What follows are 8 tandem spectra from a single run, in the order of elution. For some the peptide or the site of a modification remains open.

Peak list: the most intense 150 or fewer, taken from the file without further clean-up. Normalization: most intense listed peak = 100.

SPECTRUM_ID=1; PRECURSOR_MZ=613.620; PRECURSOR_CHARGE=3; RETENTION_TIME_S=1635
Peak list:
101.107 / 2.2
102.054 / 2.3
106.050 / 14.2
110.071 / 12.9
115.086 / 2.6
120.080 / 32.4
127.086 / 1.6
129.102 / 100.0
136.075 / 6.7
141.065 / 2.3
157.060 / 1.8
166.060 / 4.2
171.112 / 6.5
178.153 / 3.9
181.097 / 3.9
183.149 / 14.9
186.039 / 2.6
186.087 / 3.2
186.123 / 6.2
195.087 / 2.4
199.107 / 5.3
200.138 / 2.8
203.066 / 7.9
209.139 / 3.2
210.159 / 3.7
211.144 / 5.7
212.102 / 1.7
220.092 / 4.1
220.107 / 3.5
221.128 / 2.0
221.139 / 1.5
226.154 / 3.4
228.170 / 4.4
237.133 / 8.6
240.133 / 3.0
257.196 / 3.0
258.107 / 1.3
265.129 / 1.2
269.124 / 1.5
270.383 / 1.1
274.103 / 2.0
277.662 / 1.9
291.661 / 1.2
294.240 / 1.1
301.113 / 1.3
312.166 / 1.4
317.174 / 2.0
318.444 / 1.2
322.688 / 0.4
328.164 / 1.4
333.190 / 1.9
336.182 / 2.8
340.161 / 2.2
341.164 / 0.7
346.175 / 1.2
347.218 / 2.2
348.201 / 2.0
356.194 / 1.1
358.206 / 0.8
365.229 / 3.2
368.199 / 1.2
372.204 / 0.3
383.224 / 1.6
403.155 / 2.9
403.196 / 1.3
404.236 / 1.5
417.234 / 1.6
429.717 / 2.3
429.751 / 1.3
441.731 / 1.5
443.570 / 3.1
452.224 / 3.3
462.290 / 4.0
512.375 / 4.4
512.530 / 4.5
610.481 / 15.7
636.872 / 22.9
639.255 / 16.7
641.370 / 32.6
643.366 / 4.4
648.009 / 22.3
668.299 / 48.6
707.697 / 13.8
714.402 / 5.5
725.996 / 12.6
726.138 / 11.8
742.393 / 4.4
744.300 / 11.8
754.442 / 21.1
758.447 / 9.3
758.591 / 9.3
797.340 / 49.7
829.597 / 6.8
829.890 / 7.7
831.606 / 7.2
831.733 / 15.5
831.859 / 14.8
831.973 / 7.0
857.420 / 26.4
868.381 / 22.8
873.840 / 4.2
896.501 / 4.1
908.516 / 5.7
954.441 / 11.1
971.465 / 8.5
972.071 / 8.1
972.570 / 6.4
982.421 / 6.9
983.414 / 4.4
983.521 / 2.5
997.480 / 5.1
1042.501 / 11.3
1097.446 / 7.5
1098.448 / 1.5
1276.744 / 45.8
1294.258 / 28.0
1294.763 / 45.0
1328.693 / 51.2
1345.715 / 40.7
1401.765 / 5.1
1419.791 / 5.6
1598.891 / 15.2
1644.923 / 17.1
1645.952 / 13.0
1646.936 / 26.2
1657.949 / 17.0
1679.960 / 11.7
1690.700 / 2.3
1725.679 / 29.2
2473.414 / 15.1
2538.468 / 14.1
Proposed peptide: RKWEAADNAESERNY (confident, 98%)
Marked peaks: 797.340 is y6, 668.299 is y5, 857.420 is b7, 868.381 is y7, 1042.501 is b9, 954.441 is b8-NH3, 971.465 is b8, 1097.446 is y9, 982.421 is y8, 136.075 is imm(Y), 714.402 is a6, 742.393 is b6, 452.224 is y3, 336.182 is b5^2+, 102.054 is imm(E), 101.107 is imm(K), 1098.448 is y9 13C, 291.661 is b4-H2O^2+

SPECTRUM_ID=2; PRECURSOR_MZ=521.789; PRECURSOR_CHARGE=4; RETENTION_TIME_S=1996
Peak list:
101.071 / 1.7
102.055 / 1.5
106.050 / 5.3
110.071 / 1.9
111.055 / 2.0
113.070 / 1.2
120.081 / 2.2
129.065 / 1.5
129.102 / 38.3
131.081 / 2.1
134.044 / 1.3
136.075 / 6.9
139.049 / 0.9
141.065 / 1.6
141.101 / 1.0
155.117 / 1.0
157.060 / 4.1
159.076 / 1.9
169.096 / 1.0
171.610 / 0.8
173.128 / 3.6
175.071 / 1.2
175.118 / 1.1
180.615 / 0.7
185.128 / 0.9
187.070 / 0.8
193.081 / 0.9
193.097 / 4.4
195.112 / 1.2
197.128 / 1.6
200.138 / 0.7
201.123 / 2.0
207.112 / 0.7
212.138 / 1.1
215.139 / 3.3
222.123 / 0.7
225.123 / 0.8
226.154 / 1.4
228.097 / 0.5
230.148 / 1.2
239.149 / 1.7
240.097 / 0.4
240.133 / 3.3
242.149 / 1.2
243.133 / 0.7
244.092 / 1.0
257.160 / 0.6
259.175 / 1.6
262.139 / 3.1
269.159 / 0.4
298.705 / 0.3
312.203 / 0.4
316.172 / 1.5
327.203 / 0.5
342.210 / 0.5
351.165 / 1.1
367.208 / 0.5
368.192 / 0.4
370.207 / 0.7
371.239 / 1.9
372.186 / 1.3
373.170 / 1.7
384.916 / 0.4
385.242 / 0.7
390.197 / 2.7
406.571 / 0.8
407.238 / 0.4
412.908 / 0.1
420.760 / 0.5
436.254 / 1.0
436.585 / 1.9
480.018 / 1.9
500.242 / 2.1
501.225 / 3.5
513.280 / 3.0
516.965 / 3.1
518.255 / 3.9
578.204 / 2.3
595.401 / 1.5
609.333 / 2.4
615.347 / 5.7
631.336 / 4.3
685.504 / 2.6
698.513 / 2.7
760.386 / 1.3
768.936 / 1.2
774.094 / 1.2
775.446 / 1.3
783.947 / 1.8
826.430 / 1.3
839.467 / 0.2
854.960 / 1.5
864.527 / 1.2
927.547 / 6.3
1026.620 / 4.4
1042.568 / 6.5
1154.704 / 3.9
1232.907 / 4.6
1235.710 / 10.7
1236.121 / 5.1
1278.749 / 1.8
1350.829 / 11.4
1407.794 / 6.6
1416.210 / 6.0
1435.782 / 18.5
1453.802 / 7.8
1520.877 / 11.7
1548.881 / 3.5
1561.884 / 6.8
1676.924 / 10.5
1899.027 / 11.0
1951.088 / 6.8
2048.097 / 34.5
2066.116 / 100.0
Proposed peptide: ELKEIIRQKDAELQQKD (probable, 90%)
Protein match: Golgin B1 (GOLGB1, A0AAA9SMB5) | Residues: 62-78
Marked peaks: 1435.782 is b12-H2O, 1235.710 is b10-H2O, 1676.924 is b14-H2O, 1453.802 is b12, 1951.088 is b16, 1042.568 is prec^2+, 631.336 is y5, 518.255 is y4, 501.225 is y4-NH3, 1548.881 is b13-H2O, 215.139 is a2, 262.139 is y2, 390.197 is y3, 500.242 is y4-H2O, 783.947 is b13^2+, 101.071 is imm(Q), 373.170 is y3-NH3, 316.172 is y5^2+, 102.055 is a1, 760.386 is y6, 134.044 is y1, 372.186 is y3-H2O, 864.527 is b7-H2O, 225.123 is b2-H2O, 370.207 is int(LQQ), 243.133 is b2

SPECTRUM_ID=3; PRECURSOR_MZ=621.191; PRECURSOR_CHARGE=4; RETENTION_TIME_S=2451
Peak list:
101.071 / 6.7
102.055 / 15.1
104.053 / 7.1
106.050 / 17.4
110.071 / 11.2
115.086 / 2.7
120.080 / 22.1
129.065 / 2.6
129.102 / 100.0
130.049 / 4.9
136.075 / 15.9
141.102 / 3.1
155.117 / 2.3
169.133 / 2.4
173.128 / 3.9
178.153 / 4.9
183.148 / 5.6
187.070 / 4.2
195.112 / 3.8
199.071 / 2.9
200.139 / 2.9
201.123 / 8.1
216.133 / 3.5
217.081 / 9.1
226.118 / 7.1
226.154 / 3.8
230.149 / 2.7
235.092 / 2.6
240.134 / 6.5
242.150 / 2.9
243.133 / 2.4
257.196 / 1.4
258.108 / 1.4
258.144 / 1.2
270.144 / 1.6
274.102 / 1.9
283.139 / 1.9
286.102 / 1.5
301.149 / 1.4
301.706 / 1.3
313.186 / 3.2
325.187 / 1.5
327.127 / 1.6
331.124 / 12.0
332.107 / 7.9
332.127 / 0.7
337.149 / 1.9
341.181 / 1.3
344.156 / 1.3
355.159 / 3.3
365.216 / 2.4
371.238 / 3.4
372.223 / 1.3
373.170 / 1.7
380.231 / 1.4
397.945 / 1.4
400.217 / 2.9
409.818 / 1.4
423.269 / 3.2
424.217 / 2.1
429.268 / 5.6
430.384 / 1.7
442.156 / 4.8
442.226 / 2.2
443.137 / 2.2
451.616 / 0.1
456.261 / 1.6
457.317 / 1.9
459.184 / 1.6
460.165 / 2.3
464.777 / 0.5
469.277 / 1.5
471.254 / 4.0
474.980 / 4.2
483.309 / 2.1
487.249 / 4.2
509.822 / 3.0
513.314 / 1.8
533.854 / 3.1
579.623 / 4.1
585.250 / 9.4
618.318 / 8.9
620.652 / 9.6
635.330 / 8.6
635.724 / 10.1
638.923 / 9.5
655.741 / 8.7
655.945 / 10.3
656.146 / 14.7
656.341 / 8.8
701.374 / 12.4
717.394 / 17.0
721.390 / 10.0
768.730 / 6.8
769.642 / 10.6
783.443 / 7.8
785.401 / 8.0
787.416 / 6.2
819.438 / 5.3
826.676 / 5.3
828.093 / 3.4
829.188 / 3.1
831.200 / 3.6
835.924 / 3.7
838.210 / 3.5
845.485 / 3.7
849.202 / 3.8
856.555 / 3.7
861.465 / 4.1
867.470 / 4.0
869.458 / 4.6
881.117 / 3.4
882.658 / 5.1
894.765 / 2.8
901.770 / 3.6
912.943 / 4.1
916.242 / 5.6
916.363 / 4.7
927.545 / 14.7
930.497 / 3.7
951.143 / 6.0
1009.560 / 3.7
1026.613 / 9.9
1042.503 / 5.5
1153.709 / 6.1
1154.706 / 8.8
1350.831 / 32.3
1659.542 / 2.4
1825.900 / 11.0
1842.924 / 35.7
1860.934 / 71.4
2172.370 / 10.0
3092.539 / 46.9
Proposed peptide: none found

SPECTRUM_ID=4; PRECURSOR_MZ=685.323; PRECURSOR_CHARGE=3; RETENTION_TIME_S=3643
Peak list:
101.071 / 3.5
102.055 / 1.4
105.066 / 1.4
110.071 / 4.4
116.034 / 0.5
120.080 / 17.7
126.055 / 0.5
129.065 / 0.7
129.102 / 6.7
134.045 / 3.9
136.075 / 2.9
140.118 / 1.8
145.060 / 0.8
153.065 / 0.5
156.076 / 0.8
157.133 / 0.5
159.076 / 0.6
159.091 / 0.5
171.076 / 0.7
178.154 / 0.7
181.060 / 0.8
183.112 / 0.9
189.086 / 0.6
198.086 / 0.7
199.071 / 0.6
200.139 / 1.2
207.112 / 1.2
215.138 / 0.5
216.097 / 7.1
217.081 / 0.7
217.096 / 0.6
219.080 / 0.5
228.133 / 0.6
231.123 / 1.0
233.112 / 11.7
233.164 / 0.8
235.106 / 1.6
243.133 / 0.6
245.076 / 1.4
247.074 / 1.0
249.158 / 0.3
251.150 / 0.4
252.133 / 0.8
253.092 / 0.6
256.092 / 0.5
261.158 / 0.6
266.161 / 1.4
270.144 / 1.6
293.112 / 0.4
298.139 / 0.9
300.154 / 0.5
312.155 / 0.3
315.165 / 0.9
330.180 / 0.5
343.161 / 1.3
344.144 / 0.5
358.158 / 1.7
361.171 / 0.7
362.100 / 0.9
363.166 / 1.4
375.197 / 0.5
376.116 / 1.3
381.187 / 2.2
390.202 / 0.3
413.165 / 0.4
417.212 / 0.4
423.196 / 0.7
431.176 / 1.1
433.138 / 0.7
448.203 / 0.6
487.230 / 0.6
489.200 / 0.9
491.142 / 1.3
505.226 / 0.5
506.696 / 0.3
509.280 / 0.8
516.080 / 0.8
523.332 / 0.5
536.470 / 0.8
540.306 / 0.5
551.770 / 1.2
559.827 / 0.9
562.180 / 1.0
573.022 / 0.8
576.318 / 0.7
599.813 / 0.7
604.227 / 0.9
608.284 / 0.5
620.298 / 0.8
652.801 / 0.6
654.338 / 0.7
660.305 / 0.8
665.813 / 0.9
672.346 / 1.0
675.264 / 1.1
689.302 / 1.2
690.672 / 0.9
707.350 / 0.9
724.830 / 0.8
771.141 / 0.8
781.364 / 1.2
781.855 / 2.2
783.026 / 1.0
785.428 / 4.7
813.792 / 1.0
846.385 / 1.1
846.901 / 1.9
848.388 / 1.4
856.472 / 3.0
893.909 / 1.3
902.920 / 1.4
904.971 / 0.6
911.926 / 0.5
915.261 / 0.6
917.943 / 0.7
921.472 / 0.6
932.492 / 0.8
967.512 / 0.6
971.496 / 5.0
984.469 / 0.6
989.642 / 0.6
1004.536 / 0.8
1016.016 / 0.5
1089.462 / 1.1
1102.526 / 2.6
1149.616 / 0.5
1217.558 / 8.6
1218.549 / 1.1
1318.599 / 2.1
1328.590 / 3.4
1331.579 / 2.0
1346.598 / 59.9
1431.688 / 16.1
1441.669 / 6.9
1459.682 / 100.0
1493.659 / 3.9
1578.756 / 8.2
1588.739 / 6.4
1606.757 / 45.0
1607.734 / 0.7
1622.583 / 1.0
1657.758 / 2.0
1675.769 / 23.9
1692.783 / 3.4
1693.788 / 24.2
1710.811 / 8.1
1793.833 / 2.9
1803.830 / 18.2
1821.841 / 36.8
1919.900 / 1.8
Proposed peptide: KHDKYLADMDELFSQVD (confident, 99%)
Marked peaks: 1459.682 is b12, 1346.598 is b11, 1606.757 is b13, 1821.841 is b15, 1693.788 is b14, 1675.769 is b14-H2O, 1803.830 is b15-H2O, 120.080 is imm(F), 1431.688 is a12, 233.112 is y2, 1217.558 is b10, 1578.756 is a13, 216.097 is int(SQ), 1441.669 is b12-H2O, 1588.739 is b13-H2O, 971.496 is b8, 785.428 is b6, 110.071 is imm(H), 134.045 is y1, 101.071 is imm(Q), 1328.590 is b11-H2O, 856.472 is b7, 136.075 is imm(Y), 1102.526 is b9, 381.187 is b3, 1318.599 is a11, 358.158 is int(DEL), 235.106 is int(FS), 102.055 is imm(E), 245.076 is int(DE), 902.920 is b15-NH3^2+, 266.161 is b2, 363.166 is int(FSQ), 376.116 is int(MDE), 343.161 is y3-H2O, 491.142 is int(DMDE), 207.112 is int(FS-CO), 200.139 is int(QV-CO), 551.770 is b9^2+, 431.176 is y4-NH3, 247.074 is int(DM), 672.346 is b5, 315.165 is int(SQV), 362.100 is int(DMD), 489.200 is int(MDEL), 233.164 is int(LF-CO), 509.280 is b4, 361.171 is y3, 433.138 is int(ADMD), 217.081 is int(DE-CO), 198.086 is int(SQ-H2O), 654.338 is b5-H2O, 228.133 is int(QV), 217.096 is int(FS-H2O), 448.203 is y4, 243.133 is int(EL), 253.092 is int(HD), 261.158 is int(LF), 344.144 is y3-NH3, 219.080 is int(DM-CO), 116.034 is y1-H2O, 215.138 is int(EL-CO), 505.226 is int(DELF), 300.154 is int(LAD), 390.202 is int(ELF)

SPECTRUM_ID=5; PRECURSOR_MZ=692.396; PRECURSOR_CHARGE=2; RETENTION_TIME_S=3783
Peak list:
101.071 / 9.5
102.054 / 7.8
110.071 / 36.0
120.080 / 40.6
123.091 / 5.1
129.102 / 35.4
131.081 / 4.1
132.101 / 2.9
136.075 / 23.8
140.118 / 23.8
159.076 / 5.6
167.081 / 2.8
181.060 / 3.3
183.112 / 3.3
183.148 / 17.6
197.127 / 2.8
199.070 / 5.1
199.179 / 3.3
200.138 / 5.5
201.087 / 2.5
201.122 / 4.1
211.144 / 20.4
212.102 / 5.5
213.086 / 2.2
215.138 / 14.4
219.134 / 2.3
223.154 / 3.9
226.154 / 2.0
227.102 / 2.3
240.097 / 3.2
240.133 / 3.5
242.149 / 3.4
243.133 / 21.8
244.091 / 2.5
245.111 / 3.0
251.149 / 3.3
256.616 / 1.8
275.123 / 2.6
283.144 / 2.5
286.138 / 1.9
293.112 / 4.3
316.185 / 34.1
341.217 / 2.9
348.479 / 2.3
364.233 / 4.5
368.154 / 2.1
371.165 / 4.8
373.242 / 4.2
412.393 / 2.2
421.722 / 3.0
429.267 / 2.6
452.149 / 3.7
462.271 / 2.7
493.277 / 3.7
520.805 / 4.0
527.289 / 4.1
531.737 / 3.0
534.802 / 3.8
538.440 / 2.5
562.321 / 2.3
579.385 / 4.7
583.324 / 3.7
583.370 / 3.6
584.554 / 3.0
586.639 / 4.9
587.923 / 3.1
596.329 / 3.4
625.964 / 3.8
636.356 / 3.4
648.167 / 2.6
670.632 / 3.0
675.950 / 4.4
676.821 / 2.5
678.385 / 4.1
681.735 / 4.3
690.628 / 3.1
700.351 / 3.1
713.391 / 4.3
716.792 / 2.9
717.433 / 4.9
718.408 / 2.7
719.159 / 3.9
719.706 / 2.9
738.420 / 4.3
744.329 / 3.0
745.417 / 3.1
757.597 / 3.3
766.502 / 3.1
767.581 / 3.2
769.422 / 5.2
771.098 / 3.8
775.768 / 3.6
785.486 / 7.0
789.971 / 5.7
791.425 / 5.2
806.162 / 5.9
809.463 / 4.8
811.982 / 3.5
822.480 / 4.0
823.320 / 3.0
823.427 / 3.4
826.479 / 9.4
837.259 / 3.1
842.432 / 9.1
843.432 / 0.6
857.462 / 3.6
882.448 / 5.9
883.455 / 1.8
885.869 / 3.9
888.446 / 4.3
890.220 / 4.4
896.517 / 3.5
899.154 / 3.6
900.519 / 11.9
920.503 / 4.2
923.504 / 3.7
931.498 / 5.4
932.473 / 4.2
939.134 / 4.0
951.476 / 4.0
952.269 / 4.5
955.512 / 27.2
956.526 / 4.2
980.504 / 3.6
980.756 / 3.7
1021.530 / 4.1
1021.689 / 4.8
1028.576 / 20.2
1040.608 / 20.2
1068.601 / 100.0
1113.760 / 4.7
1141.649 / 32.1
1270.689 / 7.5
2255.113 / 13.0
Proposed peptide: IELQDSRLLPIS (confident, 99%)
Protein match: Semaphorin-4A (SEMA4A, Q5EA85) | Residues: 155-166
Marked peaks: 1068.601 is b9, 316.185 is y3, 1141.649 is y10, 955.512 is b8, 243.133 is b2, 1040.608 is a9, 1028.576 is y9, 215.138 is a2, 900.519 is y8, 101.071 is imm(Q), 842.432 is b7, 102.054 is imm(E), 1270.689 is y11, 785.486 is y7, 201.122 is y2-H2O, 534.802 is b9^2+, 583.324 is b10^2+, 421.722 is b7^2+, 341.217 is y6-NH3^2+, 429.267 is y4, 562.321 is y10-H2O^2+, 219.134 is y2, 843.432 is b7 13C

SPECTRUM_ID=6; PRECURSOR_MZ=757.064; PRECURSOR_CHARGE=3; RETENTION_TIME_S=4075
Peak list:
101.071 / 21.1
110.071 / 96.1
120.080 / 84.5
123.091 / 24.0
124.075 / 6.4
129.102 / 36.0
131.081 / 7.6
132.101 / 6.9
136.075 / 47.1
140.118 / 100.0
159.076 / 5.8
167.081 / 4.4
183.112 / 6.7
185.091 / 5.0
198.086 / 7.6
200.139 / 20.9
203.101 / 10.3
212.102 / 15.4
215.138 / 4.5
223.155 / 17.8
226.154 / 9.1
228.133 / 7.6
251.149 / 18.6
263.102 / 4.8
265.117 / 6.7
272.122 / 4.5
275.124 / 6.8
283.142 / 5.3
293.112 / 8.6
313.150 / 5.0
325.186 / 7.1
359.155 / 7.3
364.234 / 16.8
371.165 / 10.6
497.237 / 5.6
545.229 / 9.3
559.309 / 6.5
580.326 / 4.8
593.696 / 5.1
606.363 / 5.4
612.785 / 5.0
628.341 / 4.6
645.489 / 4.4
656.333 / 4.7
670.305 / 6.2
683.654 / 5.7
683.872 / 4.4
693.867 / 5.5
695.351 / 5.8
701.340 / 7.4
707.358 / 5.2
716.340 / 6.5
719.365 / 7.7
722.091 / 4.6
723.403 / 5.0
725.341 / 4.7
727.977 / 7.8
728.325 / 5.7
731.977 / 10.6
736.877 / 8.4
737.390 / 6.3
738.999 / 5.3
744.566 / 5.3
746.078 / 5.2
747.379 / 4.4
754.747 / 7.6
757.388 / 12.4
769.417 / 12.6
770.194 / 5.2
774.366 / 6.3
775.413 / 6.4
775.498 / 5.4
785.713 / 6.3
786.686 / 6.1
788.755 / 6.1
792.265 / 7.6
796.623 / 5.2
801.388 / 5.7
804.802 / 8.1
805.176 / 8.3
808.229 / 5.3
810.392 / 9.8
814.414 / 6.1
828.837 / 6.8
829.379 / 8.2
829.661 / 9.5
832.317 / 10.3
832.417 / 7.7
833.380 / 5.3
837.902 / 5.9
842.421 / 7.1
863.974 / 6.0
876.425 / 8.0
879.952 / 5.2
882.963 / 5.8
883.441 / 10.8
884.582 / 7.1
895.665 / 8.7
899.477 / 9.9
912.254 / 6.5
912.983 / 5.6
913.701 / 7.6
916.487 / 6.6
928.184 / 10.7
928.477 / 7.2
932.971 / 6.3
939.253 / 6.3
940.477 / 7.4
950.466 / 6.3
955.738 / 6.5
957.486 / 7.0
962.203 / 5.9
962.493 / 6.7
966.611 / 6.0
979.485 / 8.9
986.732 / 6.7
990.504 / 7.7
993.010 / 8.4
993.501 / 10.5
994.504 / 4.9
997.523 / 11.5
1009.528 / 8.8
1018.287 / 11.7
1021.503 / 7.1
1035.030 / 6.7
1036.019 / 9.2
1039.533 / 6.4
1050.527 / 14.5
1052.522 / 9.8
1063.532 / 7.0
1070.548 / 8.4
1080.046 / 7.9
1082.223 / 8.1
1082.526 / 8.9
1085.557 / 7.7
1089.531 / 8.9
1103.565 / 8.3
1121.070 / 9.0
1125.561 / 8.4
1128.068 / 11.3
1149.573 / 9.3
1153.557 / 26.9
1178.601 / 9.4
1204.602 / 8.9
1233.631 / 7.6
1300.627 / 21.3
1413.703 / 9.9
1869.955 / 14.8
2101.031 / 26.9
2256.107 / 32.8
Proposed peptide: KKSVYWHVIGMGTTPEVHSI (unlikely, 35%)
Marked peaks: 110.071 is imm(H), 136.075 is imm(Y), 129.102 is b2^2+, 883.441 is y8, 832.417 is y15^2+, 228.133 is y4^2+, 940.477 is y9, 957.486 is b17^2+, 132.101 is y1, 775.413 is b6-NH3, 693.867 is b12^2+, 606.363 is b5

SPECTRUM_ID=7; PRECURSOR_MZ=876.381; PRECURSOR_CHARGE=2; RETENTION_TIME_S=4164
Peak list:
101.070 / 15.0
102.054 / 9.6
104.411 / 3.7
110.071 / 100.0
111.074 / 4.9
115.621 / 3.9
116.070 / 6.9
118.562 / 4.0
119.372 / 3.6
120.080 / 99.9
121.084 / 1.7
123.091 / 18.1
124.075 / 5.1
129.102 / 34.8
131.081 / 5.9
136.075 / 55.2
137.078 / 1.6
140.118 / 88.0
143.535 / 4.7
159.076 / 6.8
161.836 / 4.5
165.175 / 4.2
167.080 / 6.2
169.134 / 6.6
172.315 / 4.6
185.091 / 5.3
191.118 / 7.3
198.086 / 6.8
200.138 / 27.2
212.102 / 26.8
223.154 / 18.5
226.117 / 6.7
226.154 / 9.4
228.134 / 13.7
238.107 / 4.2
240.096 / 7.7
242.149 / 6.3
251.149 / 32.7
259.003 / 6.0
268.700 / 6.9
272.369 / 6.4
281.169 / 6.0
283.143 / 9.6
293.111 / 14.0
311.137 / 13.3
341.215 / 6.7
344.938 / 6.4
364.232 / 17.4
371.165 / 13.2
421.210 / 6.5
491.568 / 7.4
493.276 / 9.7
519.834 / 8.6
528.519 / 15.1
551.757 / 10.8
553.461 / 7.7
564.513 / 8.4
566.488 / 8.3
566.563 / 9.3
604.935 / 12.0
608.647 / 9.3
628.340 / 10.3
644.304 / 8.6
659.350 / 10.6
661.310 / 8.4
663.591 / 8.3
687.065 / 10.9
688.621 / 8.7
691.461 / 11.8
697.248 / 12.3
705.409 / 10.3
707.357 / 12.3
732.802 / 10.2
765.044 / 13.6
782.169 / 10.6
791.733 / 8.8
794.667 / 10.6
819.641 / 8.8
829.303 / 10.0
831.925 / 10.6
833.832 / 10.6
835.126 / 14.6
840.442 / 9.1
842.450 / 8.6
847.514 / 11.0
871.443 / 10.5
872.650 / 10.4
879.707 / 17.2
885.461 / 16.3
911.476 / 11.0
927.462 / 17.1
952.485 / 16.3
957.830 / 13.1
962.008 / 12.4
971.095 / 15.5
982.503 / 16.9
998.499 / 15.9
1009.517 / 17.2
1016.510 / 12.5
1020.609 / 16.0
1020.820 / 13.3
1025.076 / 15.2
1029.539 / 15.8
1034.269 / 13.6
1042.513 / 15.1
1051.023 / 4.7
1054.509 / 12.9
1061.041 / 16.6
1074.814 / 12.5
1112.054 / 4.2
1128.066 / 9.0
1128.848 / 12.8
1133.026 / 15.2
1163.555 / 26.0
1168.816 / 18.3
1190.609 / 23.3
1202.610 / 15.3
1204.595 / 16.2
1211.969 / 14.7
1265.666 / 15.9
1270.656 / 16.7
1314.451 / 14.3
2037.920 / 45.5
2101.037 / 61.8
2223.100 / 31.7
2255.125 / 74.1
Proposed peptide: not identified

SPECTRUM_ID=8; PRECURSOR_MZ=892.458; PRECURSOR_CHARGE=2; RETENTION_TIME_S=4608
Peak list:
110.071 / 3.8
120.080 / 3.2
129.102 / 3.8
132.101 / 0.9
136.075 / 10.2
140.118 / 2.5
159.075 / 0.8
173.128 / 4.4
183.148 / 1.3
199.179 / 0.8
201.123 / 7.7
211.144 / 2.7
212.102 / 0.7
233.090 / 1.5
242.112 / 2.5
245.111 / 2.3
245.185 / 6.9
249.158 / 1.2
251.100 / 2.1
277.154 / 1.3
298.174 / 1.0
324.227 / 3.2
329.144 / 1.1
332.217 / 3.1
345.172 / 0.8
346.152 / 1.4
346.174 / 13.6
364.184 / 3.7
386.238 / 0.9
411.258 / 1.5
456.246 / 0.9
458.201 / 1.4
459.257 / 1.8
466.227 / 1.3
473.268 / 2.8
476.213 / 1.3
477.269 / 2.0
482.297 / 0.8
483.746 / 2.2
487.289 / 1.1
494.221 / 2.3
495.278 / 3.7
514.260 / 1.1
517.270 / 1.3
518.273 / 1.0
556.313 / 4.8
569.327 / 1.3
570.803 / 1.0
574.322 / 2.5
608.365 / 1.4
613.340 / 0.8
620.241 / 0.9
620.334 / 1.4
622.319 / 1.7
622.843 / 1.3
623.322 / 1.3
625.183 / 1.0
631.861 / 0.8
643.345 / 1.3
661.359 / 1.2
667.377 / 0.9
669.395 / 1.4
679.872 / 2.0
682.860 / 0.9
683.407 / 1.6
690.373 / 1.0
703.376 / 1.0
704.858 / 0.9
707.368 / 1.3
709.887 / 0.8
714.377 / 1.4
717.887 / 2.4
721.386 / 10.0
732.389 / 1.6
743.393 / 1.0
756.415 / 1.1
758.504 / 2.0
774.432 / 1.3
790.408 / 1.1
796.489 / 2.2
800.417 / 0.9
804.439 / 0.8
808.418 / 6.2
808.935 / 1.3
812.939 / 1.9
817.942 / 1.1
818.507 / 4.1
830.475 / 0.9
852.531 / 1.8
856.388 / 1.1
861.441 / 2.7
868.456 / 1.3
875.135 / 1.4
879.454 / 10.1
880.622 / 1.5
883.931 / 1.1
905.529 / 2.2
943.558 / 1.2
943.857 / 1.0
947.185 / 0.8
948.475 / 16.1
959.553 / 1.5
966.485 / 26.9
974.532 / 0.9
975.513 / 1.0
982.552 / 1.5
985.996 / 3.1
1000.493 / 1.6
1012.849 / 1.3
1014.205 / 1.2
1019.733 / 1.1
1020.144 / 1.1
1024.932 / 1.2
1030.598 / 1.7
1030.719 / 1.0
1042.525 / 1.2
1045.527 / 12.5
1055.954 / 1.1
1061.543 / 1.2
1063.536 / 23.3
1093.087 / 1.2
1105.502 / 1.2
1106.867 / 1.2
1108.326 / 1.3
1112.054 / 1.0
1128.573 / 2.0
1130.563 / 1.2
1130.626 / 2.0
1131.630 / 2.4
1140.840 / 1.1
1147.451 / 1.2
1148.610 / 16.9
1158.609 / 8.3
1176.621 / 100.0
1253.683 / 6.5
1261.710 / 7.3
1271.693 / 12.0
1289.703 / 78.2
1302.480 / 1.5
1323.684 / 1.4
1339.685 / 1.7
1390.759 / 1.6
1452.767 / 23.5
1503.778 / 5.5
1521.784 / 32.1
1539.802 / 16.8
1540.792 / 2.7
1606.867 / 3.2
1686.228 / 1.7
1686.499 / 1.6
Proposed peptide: none found

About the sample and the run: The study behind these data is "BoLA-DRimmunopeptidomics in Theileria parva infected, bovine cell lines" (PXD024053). Derived from Bos taurus. No protease step here; the peptides were measured undigested.